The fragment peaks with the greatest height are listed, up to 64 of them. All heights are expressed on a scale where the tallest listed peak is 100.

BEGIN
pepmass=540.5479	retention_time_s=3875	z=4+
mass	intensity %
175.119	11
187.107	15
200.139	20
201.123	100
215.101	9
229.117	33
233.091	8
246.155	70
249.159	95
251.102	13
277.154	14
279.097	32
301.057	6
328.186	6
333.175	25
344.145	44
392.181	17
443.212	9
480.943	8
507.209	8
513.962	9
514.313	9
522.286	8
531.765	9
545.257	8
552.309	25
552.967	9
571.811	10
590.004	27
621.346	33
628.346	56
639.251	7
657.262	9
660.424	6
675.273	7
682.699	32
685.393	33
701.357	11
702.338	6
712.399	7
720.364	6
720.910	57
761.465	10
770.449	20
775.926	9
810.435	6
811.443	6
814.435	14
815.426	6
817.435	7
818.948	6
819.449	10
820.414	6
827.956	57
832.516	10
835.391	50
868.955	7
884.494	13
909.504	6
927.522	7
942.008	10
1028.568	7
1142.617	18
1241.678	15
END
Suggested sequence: LYDIDVAKVNTLIRPDGEK - 0.99
Mods: none
Theoretical neutral mass: 2158.1634 Da
Explained intensity: 77%
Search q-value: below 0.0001
Source protein: Large ribosomal subunit protein uL23 (RPL23A, P62750)
Neutral mass: 2158.162 Da
Stretches of unproven order: P15-D16, G17-K19
Assignments:
333.175 y3+
545.257 y5+
701.357 y6+
814.435 y7+
927.522 y8+
1028.568 y9+
1142.617 y10+
571.811 y10++
1241.678 y11+
621.346 y11++
685.393 y12++
720.910 y13++
480.943 y13+++
770.449 y14++
513.962 y14+++
827.956 y15++
552.309 y15+++
884.494 y16++
590.004 y16+++
942.008 y17++
628.346 y17+++
682.699 y18+++
277.154 b2+
392.181 b3+
909.504 y8-H2O+
712.399 y13-NH3++
818.948 y15-H2O++
819.449 y15-NH3++
249.159 a2+
187.107 internal DV-CO
200.139 internal AK
201.123 internal DI-CO
215.101 internal DV
229.117 internal DI
251.102 internal YD-CO
279.097 internal YD
328.186 internal IDV
344.145 internal DID
443.212 internal DIDV
507.209 internal YDID

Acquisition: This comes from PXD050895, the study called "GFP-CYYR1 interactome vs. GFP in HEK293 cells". The specimen is from Homo sapiens. Sample details: strain: HEK293; material: cell lysate; extract: GFP-Trap affinity pull-down. The peptides come from proteins digested with trypsin. The spectra come from Q Exactive HF-X, and fragmentation was by HCD.